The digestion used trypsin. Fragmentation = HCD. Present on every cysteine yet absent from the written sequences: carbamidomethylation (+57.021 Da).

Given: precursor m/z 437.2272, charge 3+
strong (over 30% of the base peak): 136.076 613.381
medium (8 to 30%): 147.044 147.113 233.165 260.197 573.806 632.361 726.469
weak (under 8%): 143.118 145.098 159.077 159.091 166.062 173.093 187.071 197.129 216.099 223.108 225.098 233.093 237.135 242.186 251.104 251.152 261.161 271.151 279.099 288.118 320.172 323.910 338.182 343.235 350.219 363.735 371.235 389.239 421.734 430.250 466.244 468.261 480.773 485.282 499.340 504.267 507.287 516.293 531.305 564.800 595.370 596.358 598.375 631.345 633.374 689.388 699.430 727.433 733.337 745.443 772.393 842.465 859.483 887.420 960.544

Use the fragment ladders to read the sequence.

The neutral mass of the precursor (m/z 437.2272, 3+) is 1308.660 Da.

Reading from the C-terminal end, the y series starts at water plus a proton (19.018):
y1 147.113: +128.095 = K
y2 260.197: +113.084 = L/I
y3 389.239: +129.042 = E
y4 504.267: +115.028 = D
y5 632.361: +128.094 = K
y6 745.443: +113.082 = L/I
y7 859.483: +114.040 = N
y8 960.544: +101.061 = T
Subtract the last y ion from the whole peptide (MH+): 349.12 = a gap, perhaps W + Y

The steps fix <349.12>TNLKDELK, where a mass stands for residues that they leave open. Read L as L or I.

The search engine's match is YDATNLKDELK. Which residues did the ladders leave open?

349.12 Da is YDA, whose residues add up to 349.127.
Calculated mass 1308.656 Da; observed 1308.660 Da.

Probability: 0.99
Annotation:
m/z 136.08: imm Y
m/z 145.10: AT-CO internal
m/z 147.11: y1
m/z 159.08: DA-CO internal
m/z 173.09: AT internal
m/z 187.07: DA internal
m/z 216.10: TN internal
m/z 242.19: y2-H2O
m/z 251.10: a2
m/z 260.20: y2
m/z 279.10: b2
m/z 288.12: DAT internal
m/z 371.24: y3-H2O
m/z 389.24: y3
m/z 421.73: y7-NH3++
m/z 430.25: y7++
m/z 480.77: y8++
m/z 504.27: y4
m/z 507.29: y9-H2O++
m/z 516.29: y9++
m/z 564.80: y10-H2O++
m/z 573.81: y10++
m/z 632.36: y5
m/z 727.43: y6-H2O
m/z 745.44: y6
m/z 842.47: y7-NH3
m/z 859.48: y7
m/z 960.54: y8